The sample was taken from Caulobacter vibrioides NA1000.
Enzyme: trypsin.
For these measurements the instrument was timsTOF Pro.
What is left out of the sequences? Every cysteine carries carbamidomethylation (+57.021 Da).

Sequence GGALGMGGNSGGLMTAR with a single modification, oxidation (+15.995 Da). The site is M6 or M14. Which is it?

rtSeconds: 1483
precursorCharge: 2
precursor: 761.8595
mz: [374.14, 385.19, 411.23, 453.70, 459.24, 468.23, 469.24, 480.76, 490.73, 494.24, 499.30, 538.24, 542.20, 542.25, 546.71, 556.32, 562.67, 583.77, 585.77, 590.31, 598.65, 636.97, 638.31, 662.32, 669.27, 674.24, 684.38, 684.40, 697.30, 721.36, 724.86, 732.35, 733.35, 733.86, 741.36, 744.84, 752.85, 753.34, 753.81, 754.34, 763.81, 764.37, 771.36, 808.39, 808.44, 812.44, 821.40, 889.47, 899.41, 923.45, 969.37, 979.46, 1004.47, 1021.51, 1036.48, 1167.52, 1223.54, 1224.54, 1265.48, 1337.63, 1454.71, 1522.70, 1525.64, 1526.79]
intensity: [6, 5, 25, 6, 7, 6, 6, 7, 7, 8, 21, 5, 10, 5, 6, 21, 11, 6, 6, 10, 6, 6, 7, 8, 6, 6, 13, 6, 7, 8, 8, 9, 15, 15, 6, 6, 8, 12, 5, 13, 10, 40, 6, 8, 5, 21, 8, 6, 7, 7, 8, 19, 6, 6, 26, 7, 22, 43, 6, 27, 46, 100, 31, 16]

ion(s): y(8) at 808.39, y(10) at 979.46 and y(11) at 1036.48 | fits: M14 | does not fit: M6. Modified at M14: GGALGMGGNSGGLM(ox)TAR.

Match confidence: confident
Ions assigned: 1522.70 [prec], 1224.54 [y(13)], 1337.63 [y(14)], 1036.48 [y(11)], 979.46 [y(10)], 733.35 [y(16)²⁺], 753.34 [prec-NH3²⁺], 752.85 [prec-H2O²⁺], 808.39 [y(8)], 494.24 [y(4)], 721.36 [y(7)], 1167.52 [y(12)]